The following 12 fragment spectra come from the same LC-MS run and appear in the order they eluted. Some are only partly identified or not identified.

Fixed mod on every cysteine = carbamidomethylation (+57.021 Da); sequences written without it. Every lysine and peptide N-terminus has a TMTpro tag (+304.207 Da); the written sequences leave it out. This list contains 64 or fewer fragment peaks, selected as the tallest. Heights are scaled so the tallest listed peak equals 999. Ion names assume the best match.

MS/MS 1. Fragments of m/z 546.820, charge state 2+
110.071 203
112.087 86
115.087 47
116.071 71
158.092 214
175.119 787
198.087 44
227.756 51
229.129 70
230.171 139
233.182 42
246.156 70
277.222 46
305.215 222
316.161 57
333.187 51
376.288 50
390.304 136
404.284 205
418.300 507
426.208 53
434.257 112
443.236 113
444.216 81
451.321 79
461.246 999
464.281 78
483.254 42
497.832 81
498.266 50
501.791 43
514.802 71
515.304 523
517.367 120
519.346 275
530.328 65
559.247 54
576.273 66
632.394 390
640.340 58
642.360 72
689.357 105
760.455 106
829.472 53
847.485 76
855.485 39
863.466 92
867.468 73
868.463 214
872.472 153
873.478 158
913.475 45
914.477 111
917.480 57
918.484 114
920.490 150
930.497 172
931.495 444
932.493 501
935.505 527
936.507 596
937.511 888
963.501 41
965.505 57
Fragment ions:
m/z 175.119: y1
m/z 246.156: y2
m/z 333.187: y3
m/z 461.246: y4
m/z 576.273: y5
m/z 689.357: y6
m/z 404.284: b1
m/z 517.367: b2
m/z 632.394: b3
m/z 760.455: b4
m/z 847.485: b5
m/z 158.092: y1-NH3
m/z 229.129: y2-NH3
m/z 316.161: y3-NH3
m/z 443.236: y4-H2O
m/z 444.216: y4-NH3
m/z 559.247: y5-NH3
m/z 829.472: b5-H2O
m/z 376.288: a1
m/z 112.087: Imm-R-NH3
m/z 305.215: whole tag
Matches: {"VLDQSAR": "very high, 99%"}
Theoretical neutral mass: 1091.6260 Da; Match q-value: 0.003; Protein's organism: Homo sapiens; Residues the ladder does not order: none

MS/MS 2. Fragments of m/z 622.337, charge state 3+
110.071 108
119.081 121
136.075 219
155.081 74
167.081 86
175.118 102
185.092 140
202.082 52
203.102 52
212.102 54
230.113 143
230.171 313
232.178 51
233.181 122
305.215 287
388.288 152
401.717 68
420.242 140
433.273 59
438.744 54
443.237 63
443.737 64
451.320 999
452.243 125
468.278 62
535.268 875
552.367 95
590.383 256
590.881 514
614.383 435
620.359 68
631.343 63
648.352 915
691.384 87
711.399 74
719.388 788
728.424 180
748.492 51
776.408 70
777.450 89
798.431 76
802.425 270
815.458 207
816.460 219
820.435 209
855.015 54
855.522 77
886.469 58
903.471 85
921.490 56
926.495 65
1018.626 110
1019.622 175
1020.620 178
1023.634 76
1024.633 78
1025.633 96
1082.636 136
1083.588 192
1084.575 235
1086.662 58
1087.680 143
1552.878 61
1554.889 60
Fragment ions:
m/z 451.320: y1
m/z 614.383: y2
m/z 728.424: y3
m/z 815.458: y4
m/z 420.242: b1
m/z 535.268: b2
m/z 648.352: b3
m/z 719.388: b4
m/z 820.435: b5
m/z 921.490: b6
m/z 711.399: y3-NH3
m/z 798.431: y4-NH3
m/z 926.495: y5-NH3
m/z 802.425: b5-H2O
m/z 903.471: b6-H2O
m/z 620.359: a3
m/z 185.092: int TT-H2O
m/z 202.082: int SN
m/z 203.102: int TT
m/z 212.102: int TQ-H2O
m/z 230.113: int TQ
m/z 136.075: Imm-Y
m/z 305.215: whole tag
m/z 816.460: y4 isotope
Matches: {"DDLATTQSNYK with an M+1 precursor": "very high, 99%"}
Theoretical neutral mass: 1862.9871 Da; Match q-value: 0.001; Protein's organism: Homo sapiens; Residues the ladder does not order: none

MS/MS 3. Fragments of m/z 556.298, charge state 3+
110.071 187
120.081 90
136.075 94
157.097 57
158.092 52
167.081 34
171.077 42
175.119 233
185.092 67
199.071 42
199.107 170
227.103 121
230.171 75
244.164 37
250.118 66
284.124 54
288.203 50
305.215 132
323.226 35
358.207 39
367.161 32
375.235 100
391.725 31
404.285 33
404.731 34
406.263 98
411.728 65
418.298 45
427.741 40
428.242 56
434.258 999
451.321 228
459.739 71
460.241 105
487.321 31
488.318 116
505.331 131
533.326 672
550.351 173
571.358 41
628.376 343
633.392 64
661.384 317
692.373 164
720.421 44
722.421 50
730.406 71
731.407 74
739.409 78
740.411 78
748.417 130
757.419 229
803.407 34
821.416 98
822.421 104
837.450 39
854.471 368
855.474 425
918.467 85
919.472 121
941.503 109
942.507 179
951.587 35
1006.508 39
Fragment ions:
m/z 175.119: y1
m/z 288.203: y2
m/z 375.235: y3
m/z 488.318: y4
m/z 692.373: y6
m/z 821.416: y7
m/z 918.467: y8
m/z 459.739: y8²⁺
m/z 434.258: b1
m/z 533.326: b2
m/z 661.384: b3
m/z 748.417: b4
m/z 158.092: y1-NH3
m/z 358.207: y3-NH3
m/z 571.358: y5-CH4SO
m/z 628.376: y6-CH4SO
m/z 757.419: y7-CH4SO
m/z 803.407: y7-H2O
m/z 854.471: y8-CH4SO
m/z 427.741: y8-CH4SO²⁺
m/z 941.503: y9-CH4SO
m/z 730.406: b4-H2O
m/z 406.263: a1
m/z 505.331: a2
m/z 633.392: a3
m/z 720.421: a4
m/z 157.097: int SP-CO
m/z 167.081: int SP-H2O
m/z 185.092: int SP
m/z 199.107: int PE-CO
m/z 227.103: int PE
m/z 284.124: int PEG
m/z 305.215: whole tag
m/z 428.242: y8-CH4SO²⁺ isotope
m/z 460.241: y8²⁺ isotope
m/z 731.407: b4-H2O isotope
m/z 822.421: y7 isotope
m/z 855.474: y8-CH4SO isotope
m/z 919.472: y8 isotope
m/z 942.507: y9-CH4SO isotope
Matches: {"EVQSPEGM[+15.9949]ISLR with an M+1 precursor": "very high, 99%"}
Theoretical neutral mass: 1664.8728 Da; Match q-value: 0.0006; Protein's organism: Homo sapiens; Residues the ladder does not order: G7-M8

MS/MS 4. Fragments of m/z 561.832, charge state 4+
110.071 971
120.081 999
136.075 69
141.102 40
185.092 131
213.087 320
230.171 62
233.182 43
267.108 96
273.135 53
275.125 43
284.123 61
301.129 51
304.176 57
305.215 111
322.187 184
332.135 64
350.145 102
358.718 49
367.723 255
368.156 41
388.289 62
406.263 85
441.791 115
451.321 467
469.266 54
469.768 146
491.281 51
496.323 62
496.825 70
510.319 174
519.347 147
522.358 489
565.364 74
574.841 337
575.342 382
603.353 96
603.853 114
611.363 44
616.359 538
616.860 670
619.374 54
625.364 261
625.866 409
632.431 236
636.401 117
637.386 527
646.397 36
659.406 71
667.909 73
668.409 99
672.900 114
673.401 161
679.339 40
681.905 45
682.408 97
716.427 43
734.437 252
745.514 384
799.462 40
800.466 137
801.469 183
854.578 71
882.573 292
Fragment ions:
m/z 451.321: y1
m/z 522.358: y2
m/z 637.386: y3
m/z 734.437: y4
m/z 367.723: y4²⁺
m/z 406.263: b1
m/z 519.347: b2
m/z 632.431: b3
m/z 745.514: b4
m/z 882.573: b5
m/z 441.791: b5²⁺
m/z 510.319: b6²⁺
m/z 574.841: b7²⁺
m/z 625.364: b8²⁺
m/z 681.905: b9²⁺
m/z 619.374: y3-H2O
m/z 716.427: y4-H2O
m/z 358.718: y4-H2O²⁺
m/z 616.359: b8-H2O²⁺
m/z 672.900: b9-H2O²⁺
m/z 854.578: a5
m/z 185.092: int PD-CO
m/z 213.087: int PD
m/z 267.108: int HE
m/z 275.125: int HH
m/z 284.123: int PDA
m/z 350.145: int HET-H2O
m/z 368.156: int HET
m/z 110.071: Imm-H
m/z 120.081: Imm-F
m/z 305.215: whole tag
m/z 575.342: b7²⁺ isotope
m/z 616.860: b8-H2O²⁺ isotope
m/z 625.866: b8²⁺ isotope
m/z 673.401: b9-H2O²⁺ isotope
m/z 682.408: b9²⁺ isotope
Matches: {"TIIIHHETIFPDAK with an M+1 precursor": "very high, 99%"}
Theoretical neutral mass: 2242.2971 Da; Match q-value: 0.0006; Protein's organism: Homo sapiens; Residues the ladder does not order: none

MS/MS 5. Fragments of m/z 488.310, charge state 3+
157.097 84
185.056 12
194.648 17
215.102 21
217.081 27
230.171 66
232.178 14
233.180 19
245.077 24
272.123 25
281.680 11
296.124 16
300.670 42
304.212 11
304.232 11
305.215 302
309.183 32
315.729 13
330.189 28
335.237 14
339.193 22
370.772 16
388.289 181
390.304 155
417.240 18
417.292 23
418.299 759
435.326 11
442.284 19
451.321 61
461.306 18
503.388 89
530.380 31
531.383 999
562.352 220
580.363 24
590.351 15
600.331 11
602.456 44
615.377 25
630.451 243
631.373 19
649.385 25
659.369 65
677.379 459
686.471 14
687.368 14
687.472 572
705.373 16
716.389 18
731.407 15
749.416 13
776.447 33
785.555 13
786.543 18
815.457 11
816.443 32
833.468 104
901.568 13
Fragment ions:
m/z 451.321: y1
m/z 562.352: y2
m/z 281.680: y2²⁺
m/z 677.379: y3
m/z 339.193: y3²⁺
m/z 776.447: y4
m/z 833.468: y5
m/z 417.240: y5²⁺
m/z 418.299: b1
m/z 531.383: b2
m/z 630.451: b3
m/z 687.472: b4
m/z 786.543: b5
m/z 901.568: b6
m/z 659.369: y3-H2O
m/z 330.189: y3-H2O²⁺
m/z 815.457: y5-H2O
m/z 816.443: y5-NH3
m/z 390.304: a1
m/z 503.388: a2
m/z 602.456: a3
m/z 157.097: int VG
m/z 215.102: int VD
m/z 272.123: int GVD
m/z 305.215: whole tag
Matches: {"LLVGVDE[-18.0106]K": "moderate, 65%", "LLVGVD[-18.0106]EK": "very low, 25%"}
Protein's organism: Homo sapiens

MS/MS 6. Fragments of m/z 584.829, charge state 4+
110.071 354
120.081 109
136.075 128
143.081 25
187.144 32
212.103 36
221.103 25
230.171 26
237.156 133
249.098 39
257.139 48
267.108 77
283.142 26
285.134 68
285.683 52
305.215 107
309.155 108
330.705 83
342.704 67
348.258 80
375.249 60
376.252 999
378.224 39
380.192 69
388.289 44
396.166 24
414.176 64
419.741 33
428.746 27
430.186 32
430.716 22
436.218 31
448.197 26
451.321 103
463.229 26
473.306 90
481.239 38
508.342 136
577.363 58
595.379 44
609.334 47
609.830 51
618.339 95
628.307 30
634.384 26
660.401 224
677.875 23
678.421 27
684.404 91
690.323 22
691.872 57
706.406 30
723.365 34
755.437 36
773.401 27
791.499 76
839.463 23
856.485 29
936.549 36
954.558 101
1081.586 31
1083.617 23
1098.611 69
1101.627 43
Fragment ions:
m/z 451.321: y1
m/z 508.342: y2
m/z 595.379: y3
m/z 791.499: y5
m/z 954.558: y6
m/z 1101.627: y7
m/z 376.252: b1
m/z 473.306: b2
m/z 684.404: b4
m/z 755.437: b5
m/z 856.485: b6
m/z 1098.611: b8
m/z 618.339: b9²⁺
m/z 691.872: b10²⁺
m/z 773.401: b11²⁺
m/z 577.363: y3-H2O
m/z 660.401: y4-H2O
m/z 330.705: y4-H2O²⁺
m/z 936.549: y6-H2O
m/z 1083.617: y7-H2O
m/z 839.463: b6-NH3
m/z 1081.586: b8-NH3
m/z 609.334: b9-H2O²⁺
m/z 609.830: b9-NH3²⁺
m/z 348.258: a1
m/z 212.103: int PN
m/z 249.098: int EH-H2O
m/z 257.139: int HF-CO
m/z 267.108: int EH
m/z 283.142: int PNA
m/z 285.134: int HF
m/z 309.155: int PPN
m/z 380.192: int LEH
m/z 396.166: int EHF-H2O
m/z 414.176: int EHF
m/z 448.197: int HFY
m/z 481.239: int TLEH
m/z 110.071: Imm-H
m/z 120.081: Imm-F
m/z 136.075: Imm-Y
m/z 305.215: whole tag
Matches: {"APPNATLEHFYLT[-18.0106]SGK": "moderate, 65%", "APPNATLEHFYLTS[-18.0106]GK": "very low, 20%"}
Protein's organism: Homo sapiens

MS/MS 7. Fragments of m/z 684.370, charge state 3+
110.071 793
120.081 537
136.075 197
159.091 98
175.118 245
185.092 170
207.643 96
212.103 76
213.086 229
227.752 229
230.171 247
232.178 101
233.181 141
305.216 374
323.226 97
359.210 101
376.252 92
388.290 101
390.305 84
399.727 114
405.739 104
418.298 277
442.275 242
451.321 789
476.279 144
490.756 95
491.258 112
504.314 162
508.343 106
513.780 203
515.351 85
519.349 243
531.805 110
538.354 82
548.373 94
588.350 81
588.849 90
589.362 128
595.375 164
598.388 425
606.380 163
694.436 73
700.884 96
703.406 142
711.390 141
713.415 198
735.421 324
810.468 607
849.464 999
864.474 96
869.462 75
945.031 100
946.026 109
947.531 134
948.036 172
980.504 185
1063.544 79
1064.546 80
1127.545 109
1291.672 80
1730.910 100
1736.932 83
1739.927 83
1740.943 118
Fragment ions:
m/z 451.321: y1
m/z 598.388: y2
m/z 713.415: y3
m/z 810.468: y4
m/z 405.739: y4²⁺
m/z 418.298: b1
m/z 519.349: b2
m/z 606.380: b3
m/z 735.421: b4
m/z 849.464: b5
m/z 980.504: b6
m/z 1127.545: b7
m/z 1063.544: b7-CH4SO
m/z 390.305: a1
m/z 185.092: int PD-CO
m/z 213.086: int PD
m/z 120.081: Imm-F
m/z 305.216: whole tag
m/z 1064.546: b7-CH4SO isotope
Matches: {"LTSENMM[+15.9949]IPDFK with an M+1 precursor": "very high, 99%"}
Theoretical neutral mass: 2049.0772 Da; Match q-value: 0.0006; Protein's organism: Homo sapiens; Residues the ladder does not order: none

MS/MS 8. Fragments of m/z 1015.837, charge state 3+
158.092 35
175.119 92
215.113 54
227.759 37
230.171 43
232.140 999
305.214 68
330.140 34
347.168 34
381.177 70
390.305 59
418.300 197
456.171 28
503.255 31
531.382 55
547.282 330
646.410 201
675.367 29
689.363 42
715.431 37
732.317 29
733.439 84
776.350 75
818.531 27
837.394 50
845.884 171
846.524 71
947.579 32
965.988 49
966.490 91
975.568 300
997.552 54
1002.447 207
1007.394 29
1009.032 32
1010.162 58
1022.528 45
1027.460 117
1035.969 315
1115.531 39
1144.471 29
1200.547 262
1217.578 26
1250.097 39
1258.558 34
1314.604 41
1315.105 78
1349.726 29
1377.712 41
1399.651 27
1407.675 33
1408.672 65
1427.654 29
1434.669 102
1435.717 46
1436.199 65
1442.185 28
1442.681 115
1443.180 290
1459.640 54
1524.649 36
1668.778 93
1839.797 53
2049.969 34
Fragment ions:
m/z 175.119: y1
m/z 232.140: y2
m/z 347.168: y3
m/z 547.282: y5
m/z 776.350: y7
m/z 1002.447: y9
m/z 1115.531: y10
m/z 1668.778: y16
m/z 1035.969: y20²⁺
m/z 1200.547: y23²⁺
m/z 1314.604: y25²⁺
m/z 418.300: b1
m/z 531.382: b2
m/z 646.410: b3
m/z 733.439: b4
m/z 846.524: b5
m/z 975.568: b6
m/z 1377.712: b10
m/z 158.092: y1-NH3
m/z 215.113: y2-NH3
m/z 330.140: y3-NH3
m/z 1399.651: y13-H2O
m/z 1027.460: y20-NH3²⁺
m/z 715.431: b4-H2O
m/z 390.305: a1
m/z 818.531: a5
m/z 1349.726: a10
m/z 1010.162: prec-NH3³⁺
m/z 381.177: int EPPG
m/z 456.171: int PEND
m/z 305.214: whole tag
m/z 1315.105: y25²⁺ isotope
Matches: {"LLDSLEPPGEPGPSTNIPENDTVDGR with a sodium ion in place of a proton (+21.982 Da) (unlocalised)": "high, 90%"}
Protein's organism: Homo sapiens

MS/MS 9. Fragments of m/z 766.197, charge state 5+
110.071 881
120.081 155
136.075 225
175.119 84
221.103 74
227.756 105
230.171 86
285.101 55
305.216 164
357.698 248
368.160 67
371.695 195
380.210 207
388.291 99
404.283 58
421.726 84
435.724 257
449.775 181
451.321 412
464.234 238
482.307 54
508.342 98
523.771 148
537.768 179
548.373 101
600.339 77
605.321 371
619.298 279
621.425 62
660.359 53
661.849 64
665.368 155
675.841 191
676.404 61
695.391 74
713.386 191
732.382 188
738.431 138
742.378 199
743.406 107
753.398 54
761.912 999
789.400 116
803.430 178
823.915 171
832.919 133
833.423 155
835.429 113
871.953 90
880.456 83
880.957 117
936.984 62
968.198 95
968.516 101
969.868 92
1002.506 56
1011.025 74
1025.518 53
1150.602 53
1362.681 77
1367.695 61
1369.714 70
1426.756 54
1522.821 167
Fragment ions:
m/z 451.321: y1
m/z 449.775: y4²⁺
m/z 600.339: y7²⁺
m/z 713.386: y9²⁺
m/z 1522.821: y10
m/z 761.912: y10²⁺
m/z 835.429: y11²⁺
m/z 605.321: b3
m/z 742.378: b4
m/z 371.695: b4²⁺
m/z 435.724: b5²⁺
m/z 464.234: b6²⁺
m/z 537.768: b7²⁺
m/z 619.298: b8²⁺
m/z 675.841: b9²⁺
m/z 732.382: b10²⁺
m/z 789.400: b11²⁺
m/z 832.919: b12²⁺
m/z 833.423: b19³⁺
m/z 753.398: y10-NH3²⁺
m/z 803.430: y11-CH4SO²⁺
m/z 823.915: b12-H2O²⁺
m/z 880.456: b13-H2O²⁺
m/z 880.957: b13-NH3²⁺
m/z 285.101: int HM[+15.9949]
m/z 368.160: int GFY
m/z 110.071: Imm-H
m/z 120.081: Imm-F
m/z 136.075: Imm-Y
m/z 305.216: whole tag
Matches: {"ANDHQGFYLLNSIIEHM[+15.9949]PPESVDQYRK with an M+1 precursor": "very high, 99%"}
Theoretical neutral mass: 3824.9441 Da; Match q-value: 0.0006; Protein's organism: Homo sapiens; Residues the ladder does not order: A1-D3, I13-H16, S21-D23, Q24-R26

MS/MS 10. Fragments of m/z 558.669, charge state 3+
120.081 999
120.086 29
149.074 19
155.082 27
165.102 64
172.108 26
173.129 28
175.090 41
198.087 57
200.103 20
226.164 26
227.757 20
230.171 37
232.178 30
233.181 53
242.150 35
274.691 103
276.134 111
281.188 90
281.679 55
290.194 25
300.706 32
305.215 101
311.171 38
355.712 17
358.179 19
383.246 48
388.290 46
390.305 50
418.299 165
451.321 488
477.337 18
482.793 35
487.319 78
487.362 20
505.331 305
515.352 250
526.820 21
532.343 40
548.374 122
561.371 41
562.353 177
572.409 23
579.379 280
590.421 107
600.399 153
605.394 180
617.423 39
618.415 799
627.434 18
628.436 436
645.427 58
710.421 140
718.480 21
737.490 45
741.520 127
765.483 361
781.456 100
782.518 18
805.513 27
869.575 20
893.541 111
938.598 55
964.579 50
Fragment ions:
m/z 451.321: y1
m/z 226.164: y1²⁺
m/z 579.379: y2
m/z 290.194: y2²⁺
m/z 710.421: y3
m/z 355.712: y3²⁺
m/z 781.456: y4
m/z 418.299: b1
m/z 505.331: b2
m/z 618.415: b3
m/z 765.483: b4
m/z 893.541: b5
m/z 964.579: b6
m/z 561.371: y2-H2O
m/z 562.353: y2-NH3
m/z 281.679: y2-NH3²⁺
m/z 487.319: b2-H2O
m/z 600.399: b3-H2O
m/z 390.305: a1
m/z 477.337: a2
m/z 590.421: a3
m/z 737.490: a4
m/z 172.108: int QA-CO
m/z 200.103: int QA
m/z 276.134: int FQ
m/z 120.081: Imm-F
m/z 305.215: whole tag
Matches: {"ISLFQAMQK": "very high, 99%"}
Theoretical neutral mass: 1672.9831 Da; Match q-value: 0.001; Residues the ladder does not order: none

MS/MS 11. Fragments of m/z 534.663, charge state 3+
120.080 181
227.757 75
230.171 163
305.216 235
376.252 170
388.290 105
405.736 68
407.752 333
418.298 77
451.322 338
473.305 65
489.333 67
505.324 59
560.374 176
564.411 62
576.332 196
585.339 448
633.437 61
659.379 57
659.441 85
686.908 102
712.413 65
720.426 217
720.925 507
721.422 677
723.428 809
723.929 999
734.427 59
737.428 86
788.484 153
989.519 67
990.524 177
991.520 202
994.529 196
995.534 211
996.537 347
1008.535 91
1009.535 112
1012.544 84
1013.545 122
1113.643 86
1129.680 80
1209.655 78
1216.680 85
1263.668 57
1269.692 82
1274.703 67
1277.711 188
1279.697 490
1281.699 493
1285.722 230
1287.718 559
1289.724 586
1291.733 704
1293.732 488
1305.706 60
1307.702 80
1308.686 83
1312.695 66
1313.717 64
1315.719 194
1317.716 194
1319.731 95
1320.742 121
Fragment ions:
m/z 451.322: y1
m/z 407.752: y4²⁺
m/z 1113.643: y7
m/z 376.252: b1
m/z 489.333: b2
m/z 560.374: b3
m/z 659.441: b4
m/z 788.484: b5
m/z 305.216: whole tag
Matches: {"ALAVELLDK with a sodium ion in place of a proton (+21.982 Da); the site is not settled": "low, 40%", "anything else": "low, 60%"}

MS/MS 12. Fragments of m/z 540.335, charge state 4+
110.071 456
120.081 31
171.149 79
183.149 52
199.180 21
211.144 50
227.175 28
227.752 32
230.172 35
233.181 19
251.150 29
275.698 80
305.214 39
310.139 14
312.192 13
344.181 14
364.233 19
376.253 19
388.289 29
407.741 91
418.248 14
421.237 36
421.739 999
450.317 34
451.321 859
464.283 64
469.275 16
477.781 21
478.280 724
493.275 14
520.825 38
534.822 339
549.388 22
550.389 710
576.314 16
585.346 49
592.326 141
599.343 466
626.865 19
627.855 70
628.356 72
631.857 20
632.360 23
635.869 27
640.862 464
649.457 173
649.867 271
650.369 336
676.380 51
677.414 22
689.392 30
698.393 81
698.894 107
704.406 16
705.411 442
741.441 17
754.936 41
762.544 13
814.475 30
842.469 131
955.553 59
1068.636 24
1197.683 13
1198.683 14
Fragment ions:
m/z 451.321: y1
m/z 550.389: y2
m/z 275.698: y2²⁺
m/z 649.457: y3
m/z 762.544: y4
m/z 376.253: b1
m/z 592.326: b3
m/z 705.411: b4
m/z 842.469: b5
m/z 421.739: b5²⁺
m/z 955.553: b6
m/z 478.280: b6²⁺
m/z 1068.636: b7
m/z 534.822: b7²⁺
m/z 1197.683: b8
m/z 599.343: b8²⁺
m/z 649.867: b9²⁺
m/z 698.393: b10²⁺
m/z 754.936: b11²⁺
m/z 469.275: b6-H2O²⁺
m/z 640.862: b9-H2O²⁺
m/z 689.392: b10-H2O²⁺
m/z 677.414: a4
m/z 814.475: a5
m/z 183.149: int PL-CO
m/z 199.180: int LL-CO
m/z 211.144: int PL
m/z 227.175: int LL
m/z 251.150: int LH
m/z 312.192: int TPL
m/z 344.181: int LET
m/z 364.233: int LHL
m/z 493.275: int ELHL
m/z 110.071: Imm-H
m/z 305.214: whole tag
m/z 650.369: b9²⁺ isotope
m/z 698.894: b10²⁺ isotope
m/z 1198.683: b8 isotope
Matches: {"ASELHLLETPLVVK with an M+1 precursor": "very high, 99%"}
Theoretical neutral mass: 2156.3066 Da; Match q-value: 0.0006; Protein's organism: Homo sapiens; Residues the ladder does not order: S2-E3

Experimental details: Source organism: Homo sapiens. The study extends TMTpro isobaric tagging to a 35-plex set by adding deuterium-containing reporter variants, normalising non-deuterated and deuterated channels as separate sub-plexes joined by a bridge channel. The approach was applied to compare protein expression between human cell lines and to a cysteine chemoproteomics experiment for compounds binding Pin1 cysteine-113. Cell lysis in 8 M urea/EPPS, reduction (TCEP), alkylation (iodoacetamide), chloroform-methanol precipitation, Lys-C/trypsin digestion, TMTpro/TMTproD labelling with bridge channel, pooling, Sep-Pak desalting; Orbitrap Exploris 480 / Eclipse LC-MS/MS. Recorded for this sample: material: cells. Protease used: trypsin. Fragmentation technique: HCD.